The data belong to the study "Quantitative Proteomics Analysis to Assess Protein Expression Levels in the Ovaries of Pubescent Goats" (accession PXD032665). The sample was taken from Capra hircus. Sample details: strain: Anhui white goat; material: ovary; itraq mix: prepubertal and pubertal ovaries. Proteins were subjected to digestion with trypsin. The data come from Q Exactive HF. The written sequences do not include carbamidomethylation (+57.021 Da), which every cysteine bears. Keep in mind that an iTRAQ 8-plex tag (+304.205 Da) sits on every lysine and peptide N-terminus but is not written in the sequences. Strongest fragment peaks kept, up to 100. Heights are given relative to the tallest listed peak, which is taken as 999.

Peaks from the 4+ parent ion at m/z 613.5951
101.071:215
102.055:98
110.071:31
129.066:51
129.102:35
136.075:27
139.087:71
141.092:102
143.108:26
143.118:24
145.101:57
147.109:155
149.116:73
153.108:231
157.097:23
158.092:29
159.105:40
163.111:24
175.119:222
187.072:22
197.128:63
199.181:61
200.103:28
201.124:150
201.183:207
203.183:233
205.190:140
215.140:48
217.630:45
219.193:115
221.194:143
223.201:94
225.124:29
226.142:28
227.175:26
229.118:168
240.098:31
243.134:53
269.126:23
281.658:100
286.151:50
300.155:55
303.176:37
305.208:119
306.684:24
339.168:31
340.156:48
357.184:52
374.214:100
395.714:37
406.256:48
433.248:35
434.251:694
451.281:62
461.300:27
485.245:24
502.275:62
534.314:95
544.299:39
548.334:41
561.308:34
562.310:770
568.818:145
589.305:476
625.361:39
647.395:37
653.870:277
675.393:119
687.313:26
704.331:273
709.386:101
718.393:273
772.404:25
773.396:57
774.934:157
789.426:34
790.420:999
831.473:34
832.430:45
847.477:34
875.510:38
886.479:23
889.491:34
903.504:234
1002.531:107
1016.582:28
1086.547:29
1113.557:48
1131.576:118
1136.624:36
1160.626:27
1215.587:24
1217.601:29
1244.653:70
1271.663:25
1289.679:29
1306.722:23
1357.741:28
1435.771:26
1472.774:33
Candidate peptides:
1) EQIDIIEGIKDSQAQR: 99%
PTMs: only the fixed ones
Elemental formula: C91[13C]14H179N29[15N]2O35
Calculated mass: 2450.3590 Da
Explained intensity: 67%
Bond coverage: 15 of 15
Neutral mass: 2450.351 Da
Peak identities:
m/z 175.12: y1+
m/z 303.18: y2+
m/z 374.21: y3+
m/z 502.28: y4+
m/z 589.31: y5+
m/z 704.33: y6+
m/z 1136.62: y7+
m/z 568.82: y7++
m/z 625.36: y8++
m/z 1306.72: y9+
m/z 653.87: y9++
m/z 1435.77: y10+
m/z 718.39: y10++
m/z 774.93: y11++
m/z 831.47: y12++
m/z 434.25: b1+
m/z 562.31: b2+
m/z 675.39: b3+
m/z 790.42: b4+
m/z 903.50: b5+
m/z 1016.58: b6+
m/z 158.09: y1-NH3+
m/z 286.15: y2-NH3+
m/z 357.18: y3-NH3+
m/z 485.25: y4-NH3+
m/z 687.31: y6-NH3+
m/z 709.39: y10-H2O++
m/z 544.30: b2-H2O+
m/z 772.40: b4-H2O+
m/z 773.40: b4-NH3+
m/z 886.48: b5-NH3+
m/z 406.26: a1+
m/z 534.31: a2+
m/z 647.40: a3+
m/z 875.51: a5+
m/z 187.07: int EG
m/z 199.18: int II-CO
m/z 200.10: int QA
m/z 201.12: int ID-CO
m/z 215.14: int IE-CO
m/z 225.12: int IE-H2O
m/z 227.18: int II
m/z 229.12: int ID
m/z 243.13: int IE
m/z 300.16: int IEG
m/z 548.33: int KD
m/z 101.07: Q immonium
m/z 102.06: E immonium